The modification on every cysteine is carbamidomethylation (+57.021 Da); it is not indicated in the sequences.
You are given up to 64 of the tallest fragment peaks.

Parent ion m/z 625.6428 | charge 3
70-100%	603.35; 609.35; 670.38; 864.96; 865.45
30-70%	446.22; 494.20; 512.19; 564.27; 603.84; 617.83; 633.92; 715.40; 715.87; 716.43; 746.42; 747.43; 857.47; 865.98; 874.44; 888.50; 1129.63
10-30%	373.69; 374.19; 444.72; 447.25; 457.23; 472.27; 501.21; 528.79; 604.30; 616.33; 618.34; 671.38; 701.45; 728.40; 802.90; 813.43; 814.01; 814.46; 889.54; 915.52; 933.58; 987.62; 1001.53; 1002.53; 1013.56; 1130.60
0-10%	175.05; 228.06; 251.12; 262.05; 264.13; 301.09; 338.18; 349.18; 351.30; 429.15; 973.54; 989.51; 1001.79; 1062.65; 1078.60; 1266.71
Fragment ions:
y2: 262.05
y3: 349.18
y3^2: 175.05
y4: 446.22
y5: 609.35
y6: 746.42
y6^2: 373.69
y7: 874.44
y8: 987.62
y8^2: 494.20
y10^2: 603.35
y13^2: 802.90
b6: 670.38
b8: 888.50
b8^2: 444.72
b9: 1001.53
b9^2: 501.21
b10: 1129.63
b11: 1266.71
b11^2: 633.92
b12^2: 715.40
b15^2: 864.96
y6-18: 728.40
y7-17: 857.47
a9: 973.54
y4 M+1: 447.25
b6 M+1: 671.38
b8 M+1: 889.54
b10 M+1: 1130.60
Proposed sequence: AAQQRDAFLQHYPSDK
Assignment confidence: 0.99
PTMs: none; Calculated mass: 1873.9071 Da; Backbone bonds with an ion: 10 of 15; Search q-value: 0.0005; Protein: 5-methyltetrahydropteroyltriglutamate--homocysteine methyltransferase (metE, A0A1E7YXM6); Location: 293-308; Organism: Acidithiobacillus caldus

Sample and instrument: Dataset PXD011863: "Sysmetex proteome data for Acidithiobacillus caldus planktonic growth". The origin of the sample is Acidithiobacillus caldus. enzyme=trypsin. Mass spectrometer: LTQ Orbitrap Elite. Fragment m/z values are accurate only to about 0.5.